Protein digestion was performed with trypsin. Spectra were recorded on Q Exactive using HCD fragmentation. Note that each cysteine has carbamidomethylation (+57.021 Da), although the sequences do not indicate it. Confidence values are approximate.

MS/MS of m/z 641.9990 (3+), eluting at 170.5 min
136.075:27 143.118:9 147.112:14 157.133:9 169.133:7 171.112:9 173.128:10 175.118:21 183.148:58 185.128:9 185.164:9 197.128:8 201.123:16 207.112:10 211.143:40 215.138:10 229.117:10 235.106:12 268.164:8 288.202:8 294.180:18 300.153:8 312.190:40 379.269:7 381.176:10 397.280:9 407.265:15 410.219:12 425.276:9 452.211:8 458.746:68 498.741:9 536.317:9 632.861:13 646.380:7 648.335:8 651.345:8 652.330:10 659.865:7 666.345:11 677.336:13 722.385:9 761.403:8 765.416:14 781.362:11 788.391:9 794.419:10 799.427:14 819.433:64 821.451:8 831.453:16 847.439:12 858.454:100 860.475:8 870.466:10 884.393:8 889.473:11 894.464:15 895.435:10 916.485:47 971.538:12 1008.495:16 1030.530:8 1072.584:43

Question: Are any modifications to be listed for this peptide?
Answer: No reportable modification.

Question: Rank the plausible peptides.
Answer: IPPADATVENPPADLFTR (99%)

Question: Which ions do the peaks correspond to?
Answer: 175.118 -> y1 | 536.317 -> y4 | 651.345 -> y5 | 722.385 -> y6 | 819.433 -> y7 | 410.219 -> y7 2+ | 916.485 -> y8 | 458.746 -> y8 2+ | 1030.530 -> y9 | 211.143 -> b2 | 666.345 -> b7 | 765.416 -> b8 | 1008.495 -> b10 | 648.335 -> b7-H2O | 183.148 -> a2 | 300.153 -> int(ADL) | 381.176 -> int(PPAD) | 452.211 -> int(PPADA)

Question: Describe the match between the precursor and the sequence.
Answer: The computed m/z is 641.9985; the error is therefore +0.7 ppm.